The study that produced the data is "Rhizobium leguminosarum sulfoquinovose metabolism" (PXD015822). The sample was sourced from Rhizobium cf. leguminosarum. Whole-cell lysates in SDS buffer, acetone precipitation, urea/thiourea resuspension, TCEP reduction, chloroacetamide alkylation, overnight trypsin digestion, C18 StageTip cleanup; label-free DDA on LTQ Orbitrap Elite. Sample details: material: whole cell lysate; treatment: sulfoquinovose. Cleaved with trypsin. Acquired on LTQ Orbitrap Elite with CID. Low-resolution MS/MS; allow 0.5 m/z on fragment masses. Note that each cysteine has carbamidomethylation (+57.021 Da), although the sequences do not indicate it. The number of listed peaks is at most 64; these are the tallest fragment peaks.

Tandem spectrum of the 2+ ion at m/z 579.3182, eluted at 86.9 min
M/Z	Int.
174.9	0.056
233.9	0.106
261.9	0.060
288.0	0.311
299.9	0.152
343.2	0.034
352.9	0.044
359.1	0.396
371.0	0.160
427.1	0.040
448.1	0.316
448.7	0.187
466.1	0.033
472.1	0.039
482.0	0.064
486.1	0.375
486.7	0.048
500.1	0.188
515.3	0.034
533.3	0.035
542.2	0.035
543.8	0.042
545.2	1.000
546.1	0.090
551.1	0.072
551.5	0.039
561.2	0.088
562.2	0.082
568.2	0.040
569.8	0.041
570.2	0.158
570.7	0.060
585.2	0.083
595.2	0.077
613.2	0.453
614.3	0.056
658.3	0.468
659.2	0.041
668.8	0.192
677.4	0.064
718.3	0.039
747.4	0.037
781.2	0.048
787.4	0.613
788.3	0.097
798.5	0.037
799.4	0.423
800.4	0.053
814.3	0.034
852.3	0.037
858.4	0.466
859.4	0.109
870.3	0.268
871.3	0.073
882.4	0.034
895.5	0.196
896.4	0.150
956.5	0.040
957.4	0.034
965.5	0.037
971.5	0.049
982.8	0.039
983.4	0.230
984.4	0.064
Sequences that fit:
  ADIAELWALR: 99%
PTMs: none; Elemental formula: C53H84N14O15; Calculated monoisotopic mass: 1156.6241 Da; Precursor error: -1.9 ppm; Share of listed intensity explained: 75%; Backbone bonds with an ion: 9 of 9; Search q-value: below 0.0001
Peak identities: 174.9: y1; 288.0: y2; 359.1: y3; 545.2: y4; 658.3: y5; 787.4: y6; 858.4: y7; 971.5: y8; 486.1: y8(2+); 543.8: y9(2+); 299.9: b3; 371.0: b4; 500.1: b5; 613.2: b6; 799.4: b7; 870.3: b8; 983.4: b9; 482.0: b5-H2O; 595.2: b6-H2O; 781.2: b7-H2O; 852.3: b8-H2O; 965.5: b9-H2O; 472.1: a5; 585.2: a6; 570.2: p-H2O(2+); 546.1: y4 iso1; 614.3: b6 iso1; 659.2: y5 iso1; 788.3: y6 iso1; 800.4: b7 iso1; 859.4: y7 iso1; 871.3: b8 iso1; 984.4: b9 iso1